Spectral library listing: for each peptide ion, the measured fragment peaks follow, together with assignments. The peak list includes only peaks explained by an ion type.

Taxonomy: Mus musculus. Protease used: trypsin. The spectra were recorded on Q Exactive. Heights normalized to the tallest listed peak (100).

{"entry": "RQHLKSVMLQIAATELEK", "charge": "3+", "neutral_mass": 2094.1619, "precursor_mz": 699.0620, "moz": [375.72,389.24,422.23,425.26,490.78,507.32,518.29,535.31,547.32,602.34,611.35,619.33,663.41,667.89,690.37,703.41,732.43,738.93,743.39,750.44,761.40,772.42,780.44,821.52,831.49,849.51,853.97,856.47,874.49,952.55,980.54,984.54,985.52,1002.55,1065.64,1093.63,1115.63,1221.68,1246.67,1432.77], "rel_int": [8.8,9.4,18.3,9.4,18.5,17.6,11.2,39.0,16.4,13.2,26.4,21.6,25.2,12.1,38.7,10.0,10.9,5.2,7.7,9.6,100.0,7.2,12.6,26.8,6.0,18.0,6.0,7.3,92.3,15.6,30.1,12.1,48.8,53.3,22.5,28.7,52.1,19.3,32.0,6.7], "assignment": ["b6(2+)","y3","b3","b7(2+)","b8(2+)","a4","y4","b4","b9(2+)","b10-H2O(2+)","b10(2+)","y5","b5","b11(2+)","y6","b12(2+)","b6-H2O","b13(2+)","y7-H2O","b6","y7","y14-NH3(2+)","b14-H2O(2+)","a7","b7-H2O","b7","b15(2+)","y8-H2O","y8","a8","b8","y9-H2O","y9-NH3","y9","a9","b9","y10","b10","y11","y13"]}
Certainty: confident, 99%

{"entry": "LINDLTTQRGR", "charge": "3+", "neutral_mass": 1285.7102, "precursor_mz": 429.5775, "moz": [175.12,199.18,230.08,232.14,343.16,359.70,407.24,416.24,473.76,522.26,530.78,578.80,587.32,600.32,701.37,814.44,929.47], "rel_int": [1.5,10.2,3.5,1.5,1.6,2.0,2.3,41.5,12.0,14.9,100.0,2.2,27.1,5.5,26.4,6.9,5.6], "assignment": ["y1","a2","int(ND)","y2","int(IND)","y6(2+)","y7-H2O(2+)","y7(2+)","y8(2+)","y9-NH3(2+)","y9(2+)","y10-NH3(2+)","y10(2+)","y5-NH3","y6-NH3","y7-NH3","y8-NH3"]}
Certainty: confident, 99%

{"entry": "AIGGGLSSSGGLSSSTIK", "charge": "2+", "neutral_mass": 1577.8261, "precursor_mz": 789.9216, "moz": [157.13,185.13,285.16,328.20,356.19,361.24,441.28,448.28,469.28,535.31,538.30,622.34,735.43,792.45,849.47,918.48,936.50,1005.51,1023.53,1092.55,1110.56,1223.65,1280.67,1337.70,1376.70,1394.71], "rel_int": [3.1,1.1,1.8,3.8,5.7,1.4,3.6,3.0,1.4,5.6,1.1,11.3,3.2,8.8,27.1,3.1,35.4,4.3,50.3,11.5,100.0,16.6,13.3,9.9,4.9,57.6], "assignment": ["a2","b2","int(IGGG)","a5","b5","y3","a6","y4","b6","y5","b7-H2O","y6","y7","y8","y9","y10-H2O","y10","y11-H2O","y11","y12-H2O","y12","y13","y14","y15","y16-H2O","y16"]}
Certainty: confident, 99%

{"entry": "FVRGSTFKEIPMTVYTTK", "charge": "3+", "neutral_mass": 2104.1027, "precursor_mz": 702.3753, "moz": [312.14,330.15,349.21,429.22,470.74,512.27,517.78,526.78,583.32,592.28,611.34,620.35,648.35,693.32,712.39,767.42,795.42,843.43,922.47,923.51,940.48,1052.56], "rel_int": [2.5,2.8,2.6,2.2,2.8,11.5,22.4,35.1,12.8,5.2,4.2,2.4,9.3,3.6,14.0,26.2,55.4,13.9,8.1,29.4,100.0,46.8], "assignment": ["int(PMT-H2O)","int(PMT)","y3","int(PMTV)","y8(2+)","y4","b9-H2O(2+)","b9(2+)","b10(2+)","int(PMTVY)","y5","a6","b6","int(PMTVYT)","y6","a7","b7","y7","y8-H2O","b8","y8","b9"]}
Certainty: confident, 99%

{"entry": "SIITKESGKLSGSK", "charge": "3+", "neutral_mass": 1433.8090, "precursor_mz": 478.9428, "moz": [129.10,173.13,201.12,215.14,217.08,230.15,274.14,378.20,491.28,502.27,510.79,552.31,561.31,608.84,617.85,676.39,745.42,763.43,874.46,892.47,1020.56], "rel_int": [15.2,28.0,5.0,2.6,2.5,4.7,3.1,9.7,11.5,6.4,31.6,9.3,58.3,13.0,44.9,10.1,9.9,58.5,22.2,100.0,38.5], "assignment": ["y1-H2O","a2","b2","int(IT)","int(ES)","int(TK)","y3-NH3","y4","y5","y10-NH3(2+)","y10(2+)","y11-H2O(2+)","y11(2+)","y12-H2O(2+)","y12(2+)","y7","y8-H2O","y8","y9-H2O","y9","y10"]}
Certainty: confident, 99%